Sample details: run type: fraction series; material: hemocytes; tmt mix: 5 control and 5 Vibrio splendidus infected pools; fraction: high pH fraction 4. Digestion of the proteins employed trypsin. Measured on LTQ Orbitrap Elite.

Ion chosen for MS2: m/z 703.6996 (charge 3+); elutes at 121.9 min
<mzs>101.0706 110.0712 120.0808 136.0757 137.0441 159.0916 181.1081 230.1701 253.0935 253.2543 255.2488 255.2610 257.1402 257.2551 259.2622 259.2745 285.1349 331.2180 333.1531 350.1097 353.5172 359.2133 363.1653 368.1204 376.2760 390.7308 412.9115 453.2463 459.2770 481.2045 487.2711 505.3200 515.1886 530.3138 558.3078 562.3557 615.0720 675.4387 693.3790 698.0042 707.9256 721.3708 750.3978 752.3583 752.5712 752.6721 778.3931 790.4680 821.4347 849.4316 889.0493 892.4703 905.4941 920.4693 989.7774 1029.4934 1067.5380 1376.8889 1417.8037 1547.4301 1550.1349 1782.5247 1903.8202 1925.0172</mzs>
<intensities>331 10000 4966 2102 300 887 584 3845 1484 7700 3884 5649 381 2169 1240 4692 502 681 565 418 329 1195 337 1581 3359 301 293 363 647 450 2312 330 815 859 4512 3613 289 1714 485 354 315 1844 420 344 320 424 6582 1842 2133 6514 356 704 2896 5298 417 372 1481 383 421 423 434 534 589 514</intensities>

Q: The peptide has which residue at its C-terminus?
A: Residue: lysine (K).

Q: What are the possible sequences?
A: [TMT6plex]-EQAYGAAFHDDLWK[TMT6plex]
Confidence: firm, 99%

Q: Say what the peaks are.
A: 101.0706 [Imm-Q], 110.0712 [Imm-H], 120.0808 [Imm-F], 136.0757 [Imm-Y], 159.0916 [Imm-W], 230.1701 [cleaved tag], 253.0935 [int HD], 257.1402 [int FH-CO], 285.1349 [int FH], 331.2180 [a1], 359.2133 [b1], 363.1653 [int QAY], 368.1204 [int HDD], 376.2760 [y1], 453.2463 [y5^2], 459.2770 [a2], 481.2045 [int HDDL], 487.2711 [b2], 515.1886 [int FHDD], 530.3138 [a3], 558.3078 [b3], 562.3557 [y2], 675.4387 [y3], 693.3790 [a4], 721.3708 [b4], 750.3978 [a5], 778.3931 [b5], 790.4680 [y4], 821.4347 [a6], 849.4316 [b6], 892.4703 [a7], 905.4941 [y5], 920.4693 [b7], 1067.5380 [b8]

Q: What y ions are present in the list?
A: y1, y2, y3, y4 and y5.

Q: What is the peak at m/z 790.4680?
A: Peak at m/z 790.4680, assigned y4: the last 4 residues (DLWK), charge 1+.

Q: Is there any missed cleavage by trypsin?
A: Count: 0.